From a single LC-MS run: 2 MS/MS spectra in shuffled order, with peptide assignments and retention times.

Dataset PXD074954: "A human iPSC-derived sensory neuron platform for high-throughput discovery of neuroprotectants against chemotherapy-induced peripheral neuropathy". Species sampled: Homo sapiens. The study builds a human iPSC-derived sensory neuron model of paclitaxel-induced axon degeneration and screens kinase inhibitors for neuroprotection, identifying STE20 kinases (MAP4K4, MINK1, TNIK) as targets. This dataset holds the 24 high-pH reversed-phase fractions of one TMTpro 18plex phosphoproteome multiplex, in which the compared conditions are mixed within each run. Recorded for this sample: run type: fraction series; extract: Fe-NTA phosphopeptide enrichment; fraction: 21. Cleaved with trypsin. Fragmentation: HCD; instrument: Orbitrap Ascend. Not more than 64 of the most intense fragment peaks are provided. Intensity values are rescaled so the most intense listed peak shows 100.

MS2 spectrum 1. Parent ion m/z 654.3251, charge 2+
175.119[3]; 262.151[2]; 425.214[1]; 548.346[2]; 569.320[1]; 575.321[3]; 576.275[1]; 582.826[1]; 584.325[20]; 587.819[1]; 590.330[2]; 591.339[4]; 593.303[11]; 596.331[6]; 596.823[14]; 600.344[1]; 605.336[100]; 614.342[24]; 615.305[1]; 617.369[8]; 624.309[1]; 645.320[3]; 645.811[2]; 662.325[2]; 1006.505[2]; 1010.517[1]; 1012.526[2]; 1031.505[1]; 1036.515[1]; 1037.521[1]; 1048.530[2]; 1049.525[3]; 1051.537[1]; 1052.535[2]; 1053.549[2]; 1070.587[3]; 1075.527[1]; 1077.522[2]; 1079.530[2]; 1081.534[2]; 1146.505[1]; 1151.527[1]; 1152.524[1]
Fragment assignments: y1 at 175.119, y2 at 262.151, y3 at 425.214, y5 at 593.303, b2 at 548.346, y5-NH3 at 576.275, y6-H3PO4 at 662.325, b3-H3PO4 at 617.369, parent-H3PO4^2 at 605.336, parent-H2O^2 at 645.320, parent-NH3^2 at 645.811
Matches:
1. (+304.21)-SRS(+79.97)PAYSR (0.98)
tR = 21.4 min

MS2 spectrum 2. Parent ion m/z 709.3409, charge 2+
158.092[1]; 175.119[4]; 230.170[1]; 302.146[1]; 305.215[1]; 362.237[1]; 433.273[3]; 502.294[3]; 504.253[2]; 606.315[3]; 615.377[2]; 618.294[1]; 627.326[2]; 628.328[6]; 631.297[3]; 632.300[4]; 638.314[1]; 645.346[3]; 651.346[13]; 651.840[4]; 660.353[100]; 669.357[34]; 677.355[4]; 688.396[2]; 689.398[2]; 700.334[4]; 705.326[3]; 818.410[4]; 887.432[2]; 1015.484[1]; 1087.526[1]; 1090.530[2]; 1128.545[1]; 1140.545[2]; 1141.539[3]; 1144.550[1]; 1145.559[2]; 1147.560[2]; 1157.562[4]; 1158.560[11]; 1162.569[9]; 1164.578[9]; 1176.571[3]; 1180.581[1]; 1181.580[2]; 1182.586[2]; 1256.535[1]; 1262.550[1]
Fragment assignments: y1 at 175.119, y5 at 504.253, y6 at 618.294, y7 at 705.326, y8 at 818.410, b1 at 362.237, b2 at 433.273, y1-NH3 at 158.092, y3-NH3 at 302.146, y9-H3PO4 at 887.432, b3-H3PO4 at 502.294, b4-H3PO4 at 615.377, parent-H3PO4^2 at 660.353, parent-H2O^2 at 700.334, cleaved tag at 305.215
Matches:
1. (+304.21)-GAS(+79.97)LSNGQGSR (0.99)
tR = 26.3 min